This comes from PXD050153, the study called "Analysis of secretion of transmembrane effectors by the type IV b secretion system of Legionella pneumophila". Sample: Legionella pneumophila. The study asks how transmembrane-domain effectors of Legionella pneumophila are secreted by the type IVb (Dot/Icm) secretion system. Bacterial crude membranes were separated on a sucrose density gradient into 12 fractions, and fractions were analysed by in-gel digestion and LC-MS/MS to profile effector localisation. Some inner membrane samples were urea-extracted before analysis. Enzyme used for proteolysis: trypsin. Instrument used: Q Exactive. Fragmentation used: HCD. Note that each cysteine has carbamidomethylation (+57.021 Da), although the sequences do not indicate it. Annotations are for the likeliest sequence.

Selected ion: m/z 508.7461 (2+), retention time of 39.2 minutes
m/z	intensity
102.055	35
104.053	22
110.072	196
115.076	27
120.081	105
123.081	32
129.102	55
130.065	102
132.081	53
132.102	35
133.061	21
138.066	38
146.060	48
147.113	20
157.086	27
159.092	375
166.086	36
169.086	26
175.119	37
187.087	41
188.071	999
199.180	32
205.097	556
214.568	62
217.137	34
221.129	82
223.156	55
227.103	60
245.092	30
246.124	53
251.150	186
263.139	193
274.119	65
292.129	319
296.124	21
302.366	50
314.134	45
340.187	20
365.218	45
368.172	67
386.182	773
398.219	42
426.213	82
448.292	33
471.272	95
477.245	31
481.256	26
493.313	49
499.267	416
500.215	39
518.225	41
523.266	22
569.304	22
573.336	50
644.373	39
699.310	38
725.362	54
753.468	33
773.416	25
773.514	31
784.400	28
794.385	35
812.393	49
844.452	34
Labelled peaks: y1 +W 205.097; y2 +S 292.129; y4 +PE 518.225; b3 +TFH 386.182; b4 +L 499.267; b6 +PE 725.362; b7 +S 812.393; y1-H2O 187.087; y2-H2O 274.119; y4-H2O 500.215; b3-H2O 368.172; b4-H2O 481.256; b7-H2O 794.385; a2 221.129; a4 471.272; a7 784.400; int. HL-CO 223.156; int. PE 227.103; int. HL 251.150; int. PES-H2O 296.124; int. PES 314.134; int. LPE 340.187; int. FHL 398.219; int. HLPE 477.245; immonium E 102.055; immonium H 110.072; immonium F 120.081; immonium W 159.092
Top candidate: TFHLPESW, probability 95%
Molecular formula: C49H65N11O13
Calculated monoisotopic mass: 1015.4763 Da
Mass error: +1.3 ppm
Matched intensity: 60%
Cleavages seen: 4 of 7
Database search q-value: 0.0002
Source protein: NADH-quinone oxidoreductase subunit F (nuoF, A0AAN5PGK9)
Location: 14-21
Organism: Legionella pneumophila
Measured neutral mass: 1015.478 Da
Cleavage: one end was not made by the enzyme
Order taken from the database: T1-H3, P5-E6